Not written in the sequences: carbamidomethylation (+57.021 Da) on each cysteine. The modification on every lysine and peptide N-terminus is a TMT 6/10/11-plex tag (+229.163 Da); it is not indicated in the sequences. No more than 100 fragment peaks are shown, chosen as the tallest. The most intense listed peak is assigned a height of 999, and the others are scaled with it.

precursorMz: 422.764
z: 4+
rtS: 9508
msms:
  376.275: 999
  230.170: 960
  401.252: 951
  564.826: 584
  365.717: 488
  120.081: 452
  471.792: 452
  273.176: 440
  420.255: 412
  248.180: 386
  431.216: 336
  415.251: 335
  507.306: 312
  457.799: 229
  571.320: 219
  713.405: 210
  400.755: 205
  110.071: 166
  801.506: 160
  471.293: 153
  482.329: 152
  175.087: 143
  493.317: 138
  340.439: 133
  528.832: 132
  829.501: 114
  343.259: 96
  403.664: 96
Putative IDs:
* VRMNVLADALK (confidence 0.99)
PTMs: only the fixed ones | Elemental formula: C69[13C]8H136N18[15N]2O19S | Theoretical neutral mass: 1687.0220 Da | Intensity explained: 49% | Residues whose order the peaks leave open: V1-N4, A9-L10
Fragment annotation:
230.170 intact tag
365.717 b4^2
376.275 y1
415.251 b5^2
471.293 y7-NH3^2
471.792 b6^2
507.306 b7^2
564.826 b8^2
713.405 b4-NH3
829.501 b5

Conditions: organism=Mus musculus. The digest was prepared with trypsin. Note that the data were acquired on LTQ Orbitrap Elite with HCD fragmentation.